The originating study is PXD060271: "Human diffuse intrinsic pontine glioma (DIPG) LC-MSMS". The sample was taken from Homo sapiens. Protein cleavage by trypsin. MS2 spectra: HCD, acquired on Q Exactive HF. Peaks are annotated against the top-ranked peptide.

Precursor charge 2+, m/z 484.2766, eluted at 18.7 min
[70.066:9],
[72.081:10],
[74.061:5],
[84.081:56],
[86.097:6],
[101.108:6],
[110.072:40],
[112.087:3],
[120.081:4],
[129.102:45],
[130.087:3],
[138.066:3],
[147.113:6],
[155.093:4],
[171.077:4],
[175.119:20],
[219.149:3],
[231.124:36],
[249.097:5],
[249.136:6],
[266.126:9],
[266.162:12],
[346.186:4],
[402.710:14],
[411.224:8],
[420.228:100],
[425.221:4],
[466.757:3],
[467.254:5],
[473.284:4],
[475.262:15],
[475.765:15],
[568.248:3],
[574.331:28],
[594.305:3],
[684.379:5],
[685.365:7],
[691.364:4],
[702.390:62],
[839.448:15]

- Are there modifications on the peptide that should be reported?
  No, none.

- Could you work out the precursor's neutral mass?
  M = (m/z − 1.00728) × 2 = 966.539 Da.

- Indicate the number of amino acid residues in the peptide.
  The peptide is 8 residues long.

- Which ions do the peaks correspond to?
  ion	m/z
y1	175.12
y4	473.28
y5	574.33
y6	702.39
y7	839.45
y7(2+)	420.23
b2	266.16
y6-H2O	684.38
y6-NH3	685.37
y7-H2O(2+)	411.22
b2-NH3	249.14
a1	101.11
parent-NH3(2+)	475.77
int(HQ)	266.13
T immonium	74.06
K-NH3 immonium	84.08
L/I immonium	86.10
H immonium	110.07
R-NH3 immonium	112.09

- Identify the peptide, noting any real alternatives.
  KHQTNLAR - 0.99

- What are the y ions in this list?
  y1, y4, y5, y6 and y7.